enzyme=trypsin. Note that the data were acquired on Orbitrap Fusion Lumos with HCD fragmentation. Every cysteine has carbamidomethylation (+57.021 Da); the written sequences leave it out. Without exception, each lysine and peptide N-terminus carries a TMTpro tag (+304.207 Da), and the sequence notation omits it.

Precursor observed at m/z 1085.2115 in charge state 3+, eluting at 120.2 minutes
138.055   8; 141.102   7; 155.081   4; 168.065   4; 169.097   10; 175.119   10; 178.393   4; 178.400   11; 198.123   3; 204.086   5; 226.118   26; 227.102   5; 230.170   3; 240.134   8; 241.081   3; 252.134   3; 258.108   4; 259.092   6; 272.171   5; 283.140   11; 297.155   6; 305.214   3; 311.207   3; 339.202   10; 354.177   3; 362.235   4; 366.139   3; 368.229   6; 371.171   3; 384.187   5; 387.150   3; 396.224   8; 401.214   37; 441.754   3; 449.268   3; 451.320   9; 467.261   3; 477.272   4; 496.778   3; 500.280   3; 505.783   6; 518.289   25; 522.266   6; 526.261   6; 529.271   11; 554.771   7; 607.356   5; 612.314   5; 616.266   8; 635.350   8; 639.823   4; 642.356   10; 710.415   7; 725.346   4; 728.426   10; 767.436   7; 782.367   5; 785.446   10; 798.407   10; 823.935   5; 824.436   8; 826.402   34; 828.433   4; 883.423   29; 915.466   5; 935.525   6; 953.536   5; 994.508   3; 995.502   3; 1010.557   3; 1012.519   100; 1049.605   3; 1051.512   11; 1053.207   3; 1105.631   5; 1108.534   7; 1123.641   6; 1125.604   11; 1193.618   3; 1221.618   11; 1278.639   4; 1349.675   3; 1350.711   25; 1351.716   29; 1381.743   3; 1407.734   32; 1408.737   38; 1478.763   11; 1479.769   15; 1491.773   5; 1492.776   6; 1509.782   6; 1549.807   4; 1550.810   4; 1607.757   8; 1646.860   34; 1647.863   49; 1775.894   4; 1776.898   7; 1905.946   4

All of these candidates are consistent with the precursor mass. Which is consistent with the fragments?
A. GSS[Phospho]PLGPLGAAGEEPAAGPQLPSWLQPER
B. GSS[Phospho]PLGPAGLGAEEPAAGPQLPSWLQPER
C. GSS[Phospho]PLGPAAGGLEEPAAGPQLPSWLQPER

Option B, GSS[Phospho]PLGPAGLGAEEPAAGPQLPSWLQPER. Looking at matched b and y ions, we get 23 for A, 26 for B and 23 for C.

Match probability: 98%
Peaks accounted for: internal PA-CO (141.10); internal GP (155.08); internal PA (169.10); y(1) (175.12); internal PQ-CO (198.12); internal PQ (226.12); internal EP (227.10); internal PAA (240.13); internal EE-H2O (241.08); internal GAE (258.11); internal EE (259.09); internal GPQ (283.14); internal PAAG (297.16); tag ion (305.21); internal PQL (339.20); internal AGPQ (354.18); b(1) (362.24); internal PSW (371.17); y(3)-NH3 (384.19); internal GAEE (387.15); internal GPQL (396.22); y(3) (401.21); b(2) (449.27); internal PAGLGA (467.26); b(3)-H3PO4 (518.29); internal PAAGPQ (522.27); y(4) (529.27); internal PSWLQ (612.31); b(3) (616.27); y(5) (642.36); b(5)-H3PO4 (728.43); b(6)-H3PO4 (785.45); a(5) (798.41); y(15) 2+ (823.94); y(15) 2+ 13C (824.44); b(5) (826.40); y(6) (828.43); b(6) (883.42); y(7) (915.47); b(8)-H3PO4 (953.54); y(8)-H2O (994.51); b(9)-H3PO4 (1010.56); y(8) (1012.52); b(8) (1051.51); b(9) (1108.53); b(10)-H3PO4 (1123.64); y(9) (1125.60); a(10) (1193.62); b(10) (1221.62); b(11) (1278.64); b(12) (1349.68); y(11) (1350.71); y(11) 13C (1351.72); y(12) (1407.73); y(12) 13C (1408.74); y(13) (1478.76); y(13) 13C (1479.77); b(14)-H3PO4 (1509.78); y(14) (1549.81); y(14) 13C (1550.81); b(14) (1607.76); y(15) (1646.86); y(15) 13C (1647.86); y(16) (1775.89); y(16) 13C (1776.90)